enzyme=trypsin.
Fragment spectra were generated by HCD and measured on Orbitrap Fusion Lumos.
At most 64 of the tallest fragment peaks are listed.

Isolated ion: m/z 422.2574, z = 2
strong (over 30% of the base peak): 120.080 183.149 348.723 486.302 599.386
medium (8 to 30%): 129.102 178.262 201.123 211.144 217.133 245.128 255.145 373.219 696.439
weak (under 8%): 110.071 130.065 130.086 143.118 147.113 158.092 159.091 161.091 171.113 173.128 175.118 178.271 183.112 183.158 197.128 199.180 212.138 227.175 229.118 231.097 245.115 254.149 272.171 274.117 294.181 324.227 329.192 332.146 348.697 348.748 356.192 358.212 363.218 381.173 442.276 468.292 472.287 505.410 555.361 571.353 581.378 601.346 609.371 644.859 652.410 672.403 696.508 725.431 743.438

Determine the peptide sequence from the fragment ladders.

In neutral form, the 2+ precursor at m/z 422.2574 has a mass of 842.500 Da.

y series, C-terminal end first, starting from the mass of water plus a proton (19.018):
y1 175.118: +156.100 = R
y2 272.171: +97.053 = P
y3 373.219: +101.048 = T
y4 486.302: +113.083 = L/I
y5 599.386: +113.084 = L/I
y6 696.439: +97.053 = P
Gap between the last y ion and the whole peptide (MH+): 147.07 = F

b series | from N-terminus | start H+ (1.007):
b2 245.128: +244.121 = maybe F + P, or L/I + M; order not shown
b3 358.212: +113.084 = L/I

Match = FPIITPR, mass (calc.) = 842.501 Da. Caveat: nothing in these steps tells L from I.

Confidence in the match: 99%
Ion assignments: 120.08 immonium F, 158.09 y1-NH3, 175.12 y1, 183.15 internal PI-CO, 199.18 internal II-CO, 211.14 internal PI, 217.13 a2, 227.18 internal II, 245.13 b2, 255.15 y2-NH3, 272.17 y2, 324.23 internal PII, 348.72 y6^2+, 356.19 y3-NH3, 358.21 b3, 373.22 y3, 468.29 y4-H2O, 486.30 y4, 581.38 y5-H2O, 599.39 y5, 696.44 y6